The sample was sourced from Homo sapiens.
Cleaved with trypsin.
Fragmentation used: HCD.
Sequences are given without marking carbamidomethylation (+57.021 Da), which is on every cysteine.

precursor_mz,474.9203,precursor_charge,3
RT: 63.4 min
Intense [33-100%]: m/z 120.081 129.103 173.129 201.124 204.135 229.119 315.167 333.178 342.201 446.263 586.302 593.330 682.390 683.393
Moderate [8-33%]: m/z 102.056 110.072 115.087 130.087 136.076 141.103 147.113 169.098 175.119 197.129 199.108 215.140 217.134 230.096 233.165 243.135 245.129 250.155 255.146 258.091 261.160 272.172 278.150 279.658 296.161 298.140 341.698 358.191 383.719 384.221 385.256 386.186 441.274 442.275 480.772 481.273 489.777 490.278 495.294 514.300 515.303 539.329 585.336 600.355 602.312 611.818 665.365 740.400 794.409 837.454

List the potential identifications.
1. SLKPCPFFLEGK (99%)

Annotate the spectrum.
129.103 is y1-18, 173.129 is a2, 120.081 is Imm-F, 593.330 is y5, 204.135 is y2, 201.124 is b2, 586.302 is b5, 315.167 is y3-18, 446.263 is y4, 333.178 is y3, 147.113 is y1, 837.454 is y7, 740.400 is y6, 130.087 is y1-17, 386.186 is int KPC, 102.056 is Imm-E, 611.818 is y10(2+)

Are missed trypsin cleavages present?
No.

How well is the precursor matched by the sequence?
The error is +1.0 ppm relative to the theoretical m/z of 474.9198.

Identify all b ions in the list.
b2 and b5.

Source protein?
Zinc finger CCCH-type with G patch domain-containing protein (ZGPAT, Q8N5A5), residues 176 to 187.